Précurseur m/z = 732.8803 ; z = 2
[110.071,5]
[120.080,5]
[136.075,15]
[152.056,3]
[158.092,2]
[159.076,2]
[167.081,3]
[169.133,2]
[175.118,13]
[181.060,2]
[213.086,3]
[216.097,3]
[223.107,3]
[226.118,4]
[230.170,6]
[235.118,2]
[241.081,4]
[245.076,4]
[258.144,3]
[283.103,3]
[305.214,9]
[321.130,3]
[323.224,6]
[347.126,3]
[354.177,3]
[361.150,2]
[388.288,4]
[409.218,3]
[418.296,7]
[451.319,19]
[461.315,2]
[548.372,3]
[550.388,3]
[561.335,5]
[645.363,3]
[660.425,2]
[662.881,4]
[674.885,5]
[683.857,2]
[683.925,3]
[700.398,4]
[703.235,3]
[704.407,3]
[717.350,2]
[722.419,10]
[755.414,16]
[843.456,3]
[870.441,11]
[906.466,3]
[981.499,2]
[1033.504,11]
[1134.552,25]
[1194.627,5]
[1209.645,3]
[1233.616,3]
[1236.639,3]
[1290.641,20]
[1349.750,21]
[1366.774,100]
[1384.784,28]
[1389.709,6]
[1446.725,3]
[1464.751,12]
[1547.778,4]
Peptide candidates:
  (tmtpro)-RS(ph)DSLLSFR, very likely
Molecular formula: C54[13C]7H103N16[15N]2O21P
Calculated mass: 1463.7458 Da
Mass error: +0.1 ppm
Explained intensity: 18%
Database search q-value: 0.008
Protein: Cdc42 effector protein 1 (Cdc42ep1, Q91W92)
Species: Mus musculus
Residues whose order the peaks leave open: S2-D3, S4-L6, S7-F8
What each peak is: 120.08 (imm F) | 158.09 (y1-17) | 175.12 (y1) | 305.21 (whole tag) | 409.22 (y3) | 461.32 (b1) | 645.36 (b3-98) | 704.41 (y6-18) | 722.42 (y6) | 906.47 (y8-98) | 1290.64 (b8) | 1464.75 (p)

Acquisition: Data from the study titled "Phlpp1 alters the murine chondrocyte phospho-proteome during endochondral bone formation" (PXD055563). The sample under study is from Mus musculus. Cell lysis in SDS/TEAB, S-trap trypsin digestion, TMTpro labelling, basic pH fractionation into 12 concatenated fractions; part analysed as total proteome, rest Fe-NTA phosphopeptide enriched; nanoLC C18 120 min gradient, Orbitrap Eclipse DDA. Conditions of this sample: material: chondrocytes; extract: phosphopeptide enriched (Fe-NTA); fraction: 12. The proteins had been digested by trypsin.